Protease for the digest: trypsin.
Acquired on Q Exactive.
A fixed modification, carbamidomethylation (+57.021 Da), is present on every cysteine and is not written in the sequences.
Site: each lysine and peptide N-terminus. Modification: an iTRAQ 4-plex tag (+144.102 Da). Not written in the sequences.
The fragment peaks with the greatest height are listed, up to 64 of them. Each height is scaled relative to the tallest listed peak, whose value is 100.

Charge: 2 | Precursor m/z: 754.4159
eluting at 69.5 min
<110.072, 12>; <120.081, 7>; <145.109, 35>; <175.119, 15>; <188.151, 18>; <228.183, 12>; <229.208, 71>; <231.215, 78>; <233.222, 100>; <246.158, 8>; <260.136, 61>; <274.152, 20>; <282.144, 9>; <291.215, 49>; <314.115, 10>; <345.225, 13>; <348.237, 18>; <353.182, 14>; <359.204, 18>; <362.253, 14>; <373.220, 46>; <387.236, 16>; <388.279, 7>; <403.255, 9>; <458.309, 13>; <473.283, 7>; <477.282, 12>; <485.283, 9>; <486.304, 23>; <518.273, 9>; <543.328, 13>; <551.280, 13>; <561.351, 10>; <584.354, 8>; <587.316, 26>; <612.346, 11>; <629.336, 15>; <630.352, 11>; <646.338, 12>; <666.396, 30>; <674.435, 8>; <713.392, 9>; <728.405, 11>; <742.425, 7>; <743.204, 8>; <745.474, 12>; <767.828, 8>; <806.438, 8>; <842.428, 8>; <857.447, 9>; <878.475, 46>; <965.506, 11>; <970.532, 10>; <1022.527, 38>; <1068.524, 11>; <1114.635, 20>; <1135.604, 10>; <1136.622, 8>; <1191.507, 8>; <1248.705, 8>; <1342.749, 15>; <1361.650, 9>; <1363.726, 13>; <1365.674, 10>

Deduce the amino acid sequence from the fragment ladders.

The precursor ion (m/z 754.4159, charge 2+) has a neutral mass of 1506.817 Da.

Stepping through the y ions from the C-terminus, beginning from water plus a proton (19.018):
y? 666.396: +647.378 = an open gap
y? 878.475: +212.079 = a gap consistent with D + P
y? 965.506: +87.031 = S
y? 1022.527: +57.021 = G
y? 1135.604: +113.077 = L/I
y? 1248.705: +113.101 = L/I
From the final y ion to the full peptide (MH+): 259.12 = D with the terminal +144.10

With a proton (1.007) as the starting point, the b ladder from the N-terminus reads:
b1 260.136: +259.129 = D with the terminal +144.10
b2 373.220: +113.084 = L/I
b3 486.304: +113.084 = L/I
b4 543.328: +57.024 = G
b5 630.352: +87.024 = S
b7 842.428: +212.076 = a gap consistent with D + P
b8 1114.635: +272.207 = K(+144.10)
b10 1342.749: +228.114 = a gap consistent with D + L/I, or E + V
Mass difference, last b ion to MH+ minus H2O: 147.06 = F

Partial sequence: DLLGS{212.076}K{228.114}F. I and L are not distinguished.

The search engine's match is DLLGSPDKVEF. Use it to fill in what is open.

PD weighs 212.080, for the gap of 212.076.
VE weighs 228.111, for the gap of 228.114.
The peptide's calculated mass is 1506.817 Da.

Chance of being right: 99%
Annotated peaks: 260.136 b(1), 373.220 b(2), 878.475 y(6), 1022.527 y(8), 145.109 tag ion, 666.396 y(4), 486.304 b(3), 1114.635 b(8), 1342.749 b(10), 345.225 a(2), 543.328 b(4), 458.309 a(3), 612.346 b(5)-18, 965.506 y(7), 630.352 b(5), 1135.604 y(9), 713.392 int. PDKVE, 485.283 int. PDK, 584.354 int. PDKV, 842.428 b(7), 1248.705 y(10), 120.081 imm. F